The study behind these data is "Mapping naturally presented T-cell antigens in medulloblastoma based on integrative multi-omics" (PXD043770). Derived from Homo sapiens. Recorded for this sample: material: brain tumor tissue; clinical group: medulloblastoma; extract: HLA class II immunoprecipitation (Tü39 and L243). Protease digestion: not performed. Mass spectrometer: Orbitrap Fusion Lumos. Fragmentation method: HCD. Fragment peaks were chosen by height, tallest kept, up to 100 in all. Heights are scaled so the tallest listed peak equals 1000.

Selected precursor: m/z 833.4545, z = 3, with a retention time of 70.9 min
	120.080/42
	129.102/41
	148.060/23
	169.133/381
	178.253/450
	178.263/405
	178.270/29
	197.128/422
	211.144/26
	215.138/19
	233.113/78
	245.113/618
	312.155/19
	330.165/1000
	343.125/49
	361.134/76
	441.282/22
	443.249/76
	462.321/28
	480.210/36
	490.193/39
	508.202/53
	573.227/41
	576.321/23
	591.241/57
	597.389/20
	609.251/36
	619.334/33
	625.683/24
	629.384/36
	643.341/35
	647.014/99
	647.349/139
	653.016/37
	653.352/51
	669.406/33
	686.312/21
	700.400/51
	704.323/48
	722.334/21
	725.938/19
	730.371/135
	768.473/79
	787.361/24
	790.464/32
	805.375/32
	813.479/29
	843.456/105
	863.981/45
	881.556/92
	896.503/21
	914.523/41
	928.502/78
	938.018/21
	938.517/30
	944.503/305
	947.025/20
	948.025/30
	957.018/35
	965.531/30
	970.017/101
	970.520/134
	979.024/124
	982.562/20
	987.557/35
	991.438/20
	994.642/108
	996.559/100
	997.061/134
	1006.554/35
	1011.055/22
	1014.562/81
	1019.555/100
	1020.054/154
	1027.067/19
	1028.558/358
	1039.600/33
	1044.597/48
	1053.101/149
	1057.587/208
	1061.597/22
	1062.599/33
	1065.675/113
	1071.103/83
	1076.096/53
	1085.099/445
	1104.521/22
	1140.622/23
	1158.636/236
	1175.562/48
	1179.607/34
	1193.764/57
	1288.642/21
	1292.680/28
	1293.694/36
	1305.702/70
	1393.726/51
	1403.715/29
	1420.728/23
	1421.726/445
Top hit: [Acetyl]-ASKRALVILAKGAEEM[Oxidation]ETVIPVD (likely, 70%) or ASK[Acetyl]RALVILAKGAEEM[Oxidation]ETVIPVD (long shot, 30%)
Observed mass: 2497.342 Da
Peak labels for the first candidate:
  233.11 y2
  312.16 b3-NH3
  330.17 y3
  441.28 b8^2+
  443.25 y4
  597.39 b11^2+
  669.41 b6
  725.94 b14^2+
  768.47 b7
  790.46 b15^2+
  863.98 b16^2+
  881.56 b8
  928.50 b17^2+
  970.02 b18-H2O^2+
  970.52 b18-NH3^2+
  979.02 b18^2+
  994.64 b9
  1019.56 b19-H2O^2+
  1020.05 b19-NH3^2+
  1028.56 b19^2+
  1065.68 b10
  1076.10 b20-H2O^2+
  1085.10 b20^2+
  1193.76 b11